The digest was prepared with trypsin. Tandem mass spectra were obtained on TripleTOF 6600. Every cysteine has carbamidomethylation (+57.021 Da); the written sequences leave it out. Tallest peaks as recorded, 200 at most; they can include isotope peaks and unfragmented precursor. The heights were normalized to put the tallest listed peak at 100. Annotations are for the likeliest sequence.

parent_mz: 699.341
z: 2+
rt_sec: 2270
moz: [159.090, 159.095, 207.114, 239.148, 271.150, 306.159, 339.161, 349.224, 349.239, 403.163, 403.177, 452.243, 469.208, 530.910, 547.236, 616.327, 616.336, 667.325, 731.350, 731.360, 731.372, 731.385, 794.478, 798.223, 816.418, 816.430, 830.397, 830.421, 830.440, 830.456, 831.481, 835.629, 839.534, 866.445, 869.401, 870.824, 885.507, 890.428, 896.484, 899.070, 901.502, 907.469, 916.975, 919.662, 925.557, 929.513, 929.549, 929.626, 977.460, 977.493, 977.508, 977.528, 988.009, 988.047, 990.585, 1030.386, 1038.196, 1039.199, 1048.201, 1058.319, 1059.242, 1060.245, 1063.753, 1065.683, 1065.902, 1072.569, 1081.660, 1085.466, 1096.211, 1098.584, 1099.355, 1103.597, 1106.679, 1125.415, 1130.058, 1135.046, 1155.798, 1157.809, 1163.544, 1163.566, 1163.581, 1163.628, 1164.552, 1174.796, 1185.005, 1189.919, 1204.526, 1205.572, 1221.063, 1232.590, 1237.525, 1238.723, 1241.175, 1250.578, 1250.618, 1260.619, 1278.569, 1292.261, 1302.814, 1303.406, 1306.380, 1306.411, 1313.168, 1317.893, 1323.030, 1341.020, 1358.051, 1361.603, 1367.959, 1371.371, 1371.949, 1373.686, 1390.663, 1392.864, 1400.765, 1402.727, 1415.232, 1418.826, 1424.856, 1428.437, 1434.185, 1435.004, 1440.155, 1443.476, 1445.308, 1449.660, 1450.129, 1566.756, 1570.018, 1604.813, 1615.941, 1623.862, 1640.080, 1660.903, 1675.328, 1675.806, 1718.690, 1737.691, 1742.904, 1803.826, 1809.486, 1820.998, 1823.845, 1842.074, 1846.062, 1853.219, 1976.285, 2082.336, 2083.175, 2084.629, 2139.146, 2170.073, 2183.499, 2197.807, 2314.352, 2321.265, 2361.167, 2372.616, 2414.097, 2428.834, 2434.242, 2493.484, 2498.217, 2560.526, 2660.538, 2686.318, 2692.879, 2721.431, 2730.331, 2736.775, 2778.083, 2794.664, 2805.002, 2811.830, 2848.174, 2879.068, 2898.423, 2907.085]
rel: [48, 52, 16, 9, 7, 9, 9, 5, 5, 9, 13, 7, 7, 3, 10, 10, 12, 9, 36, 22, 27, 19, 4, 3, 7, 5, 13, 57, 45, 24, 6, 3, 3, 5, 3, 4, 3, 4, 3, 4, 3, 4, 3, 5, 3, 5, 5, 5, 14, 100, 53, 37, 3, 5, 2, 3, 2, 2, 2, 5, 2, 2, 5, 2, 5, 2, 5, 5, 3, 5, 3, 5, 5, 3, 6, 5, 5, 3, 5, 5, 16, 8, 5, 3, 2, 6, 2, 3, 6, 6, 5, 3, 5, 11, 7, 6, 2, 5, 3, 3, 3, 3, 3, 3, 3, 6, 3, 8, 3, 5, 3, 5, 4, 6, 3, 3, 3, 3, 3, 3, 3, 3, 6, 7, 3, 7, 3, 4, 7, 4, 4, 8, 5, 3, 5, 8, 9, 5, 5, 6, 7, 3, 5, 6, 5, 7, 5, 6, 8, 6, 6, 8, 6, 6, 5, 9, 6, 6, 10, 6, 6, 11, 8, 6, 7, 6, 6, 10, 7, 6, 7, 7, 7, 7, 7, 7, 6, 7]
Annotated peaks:
616.34 y5
731.37 y6 +D
830.44 y7 +V
977.51 y8 +F
1163.58 y9 +W
1250.62 y10 +S
667.33 b5
1232.59 y10-H2O
403.18 b3-H2O
977.46 b8-H2O
1205.57 b10-H2O
207.11 a2
159.09 Imm-W
Potential peptides:
* FSWFVDNVEVR (99%)
Modified residues: none
Explained intensity: 19%
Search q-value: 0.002
Specificity: one end was not made by the enzyme